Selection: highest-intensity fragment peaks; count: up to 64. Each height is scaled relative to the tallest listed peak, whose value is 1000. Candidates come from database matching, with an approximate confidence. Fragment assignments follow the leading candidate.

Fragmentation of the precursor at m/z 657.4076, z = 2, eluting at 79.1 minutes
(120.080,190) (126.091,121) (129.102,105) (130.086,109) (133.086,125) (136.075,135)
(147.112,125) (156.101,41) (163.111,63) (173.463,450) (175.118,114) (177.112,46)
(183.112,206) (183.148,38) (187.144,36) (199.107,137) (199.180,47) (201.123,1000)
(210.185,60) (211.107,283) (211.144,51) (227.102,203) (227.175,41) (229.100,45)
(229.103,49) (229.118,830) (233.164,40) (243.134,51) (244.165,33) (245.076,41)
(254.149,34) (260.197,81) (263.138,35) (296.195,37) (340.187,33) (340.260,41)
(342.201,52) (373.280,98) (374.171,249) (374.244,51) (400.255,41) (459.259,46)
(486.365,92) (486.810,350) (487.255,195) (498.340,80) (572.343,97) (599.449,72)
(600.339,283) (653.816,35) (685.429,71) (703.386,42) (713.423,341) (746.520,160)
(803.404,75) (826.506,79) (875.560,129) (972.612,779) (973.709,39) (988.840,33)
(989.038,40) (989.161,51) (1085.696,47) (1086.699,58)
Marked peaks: y1+ = 147.11, y2+ = 260.20, y3+ = 373.28, y4+ = 486.37, y5+ = 599.45, y6+ = 746.52, y7+ = 875.56, y8+ = 972.61, y8++ = 486.81, y9+ = 1085.70, b2+ = 229.12, b3+ = 342.20, y1-H2O+ = 129.10, y1-NH3+ = 130.09, b2-H2O+ = 211.11, a2+ = 201.12, internal-IP-CO = 183.15, internal-PE-CO = 199.11, internal-LL-CO = 199.18, internal-IP = 211.14, internal-PE = 227.10, internal-LL = 227.18, internal-IPE = 340.19, internal-LLL = 340.26, internal-PEF = 374.17, internal-FLL = 374.24, internal-IPEF = 487.26, internal-PEFLL = 600.34, internal-PEFLLL = 713.42, imm F = 120.08, y9+ 13C = 1086.70
First choice: EVIPEFLLLLK, high
PTMs: none
Elemental formula: C65H108N12O16
Precursor error: +0.0 ppm
Intensity explained: 72%
Neutral mass: 1312.801 Da

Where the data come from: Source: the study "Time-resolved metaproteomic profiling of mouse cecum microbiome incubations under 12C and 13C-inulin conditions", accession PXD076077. Proteolysis was carried out with trypsin. Mass spectrometer: Orbitrap Fusion. Fragmentation method: HCD.